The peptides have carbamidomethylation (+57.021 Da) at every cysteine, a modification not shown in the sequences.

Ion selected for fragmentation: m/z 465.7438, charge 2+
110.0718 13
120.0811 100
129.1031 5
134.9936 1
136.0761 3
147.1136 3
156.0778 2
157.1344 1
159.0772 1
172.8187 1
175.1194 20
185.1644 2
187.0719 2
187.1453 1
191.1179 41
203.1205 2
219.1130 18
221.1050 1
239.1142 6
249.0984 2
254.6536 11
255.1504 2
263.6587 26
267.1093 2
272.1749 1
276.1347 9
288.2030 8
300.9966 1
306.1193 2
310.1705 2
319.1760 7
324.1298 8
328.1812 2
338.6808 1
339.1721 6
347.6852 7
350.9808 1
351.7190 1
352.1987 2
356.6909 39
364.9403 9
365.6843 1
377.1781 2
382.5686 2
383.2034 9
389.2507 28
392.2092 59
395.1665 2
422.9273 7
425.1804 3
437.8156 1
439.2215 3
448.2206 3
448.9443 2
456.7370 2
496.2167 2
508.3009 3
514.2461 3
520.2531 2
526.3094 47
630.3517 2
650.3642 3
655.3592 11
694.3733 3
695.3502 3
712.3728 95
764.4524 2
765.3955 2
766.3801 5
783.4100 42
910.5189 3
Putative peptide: FAGEHTIR
Confidence: 0.99
Other possibilities: n/a
Calculated monoisotopic mass: 929.4719 Da
Precursor error: +1.2 ppm
Intensity explained: 88%
Organism: Homo sapiens
Precursor neutral mass: 929.473 Da
Residues whose order the peaks leave open: none
Matched peaks:
m/z 110.07: imm H
m/z 120.08: imm F
m/z 159.08: int GE-CO
m/z 175.12: y1
m/z 187.07: int GE
m/z 191.12: a2
m/z 219.11: b2
m/z 221.11: int HT-H2O
m/z 239.11: int HT
m/z 249.10: int EH-H2O
m/z 254.65: y4-H2O++
m/z 263.66: y4++
m/z 267.11: int EH
m/z 276.13: b3
m/z 288.20: y2
m/z 306.12: int GEH-H2O
m/z 319.18: y5-H2O++
m/z 324.13: int GEH
m/z 328.18: y5++
m/z 347.69: y6-H2O++
m/z 352.20: int HTI
m/z 356.69: y6++
m/z 383.20: y7-H2O++
m/z 389.25: y3
m/z 392.21: y7++
m/z 395.17: int AGEH
m/z 425.18: int GEHT
m/z 456.74: p-H2O++
m/z 508.30: y4-H2O
m/z 526.31: y4
m/z 655.36: y5
m/z 695.35: y6-NH3
m/z 712.37: y6
m/z 765.40: y7-H2O
m/z 766.38: y7-NH3
m/z 783.41: y7

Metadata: Species sampled: Homo sapiens. Fragmentation = HCD.